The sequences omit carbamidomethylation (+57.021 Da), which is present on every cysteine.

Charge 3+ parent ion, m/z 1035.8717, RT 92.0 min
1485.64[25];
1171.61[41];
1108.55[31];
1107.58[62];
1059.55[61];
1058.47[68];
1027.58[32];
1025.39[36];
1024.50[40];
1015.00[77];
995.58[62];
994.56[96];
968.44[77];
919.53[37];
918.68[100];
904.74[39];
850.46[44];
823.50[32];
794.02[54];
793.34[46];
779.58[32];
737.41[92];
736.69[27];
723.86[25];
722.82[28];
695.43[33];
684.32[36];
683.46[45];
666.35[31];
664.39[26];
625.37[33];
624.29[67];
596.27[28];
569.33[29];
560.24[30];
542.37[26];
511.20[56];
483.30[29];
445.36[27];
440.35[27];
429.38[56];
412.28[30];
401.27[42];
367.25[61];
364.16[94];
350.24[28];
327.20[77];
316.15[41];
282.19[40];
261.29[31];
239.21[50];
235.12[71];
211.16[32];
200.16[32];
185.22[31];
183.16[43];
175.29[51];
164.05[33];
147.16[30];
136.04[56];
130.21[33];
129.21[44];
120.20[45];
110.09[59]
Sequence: [+26.0157]-HAEFLAQQDGVIHLLHVLPGSASM[+15.9949]SLHR (0.85)
Modifications: an acetaldehyde adduct on the N-terminus and oxidation on M24 | Intensity explained: 40% | Cleavages seen: 13 of 27 | Measured neutral mass: 3104.593 Da
Marked peaks:
1485.64[25] (?);
1171.61[41] (y11);
1108.55[31] (?);
1107.58[62] (?);
1059.55[61] (?);
1058.47[68] (y10);
1027.58[32] (?);
1025.39[36] (?);
1024.50[40] (b18(2+));
1015.00[77] (?);
995.58[62] (?);
994.56[96] (?);
968.44[77] (b17(2+));
919.53[37] (?);
918.68[100] (b16(2+));
904.74[39] (?);
850.46[44] (?);
823.50[32] (b7);
794.02[54] (?);
793.34[46] (b14(2+));
779.58[32] (?);
737.41[92] (?);
736.69[27] (b13(2+));
723.86[25] (?);
722.82[28] (?);
695.43[33] (b6);
684.32[36] (?);
683.46[45] (b18(3+));
666.35[31] (?);
664.39[26] (?);
625.37[33] (b5 iso1);
624.29[67] (b5);
596.27[28] (a5);
569.33[29] (?);
560.24[30] (?);
542.37[26] (?);
511.20[56] (b4);
483.30[29] (a4);
445.36[27] (?);
440.35[27] (?);
429.38[56] (?);
412.28[30] (b7(2+));
401.27[42] (?);
367.25[61] (?);
364.16[94] (b3);
350.24[28] (?);
327.20[77] (?);
316.15[41] (?);
282.19[40] (?);
261.29[31] (?);
239.21[50] (?);
235.12[71] (b2);
211.16[32] (?);
200.16[32] (?);
185.22[31] (?);
183.16[43] (?);
175.29[51] (y1);
164.05[33] (b1);
147.16[30] (?);
136.04[56] (a1);
130.21[33] (?);
129.21[44] (?);
120.20[45] (imm. F);
110.09[59] (imm. H)

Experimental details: Recorded for this sample: organism: Salmonella enterica serovar Typhimurium; material: cells; medium: M9CA medium with glucose. Cleavage enzyme: trypsin. The peptides were measured on Orbitrap Fusion Lumos. Fragment m/z values are accurate only to about 0.5.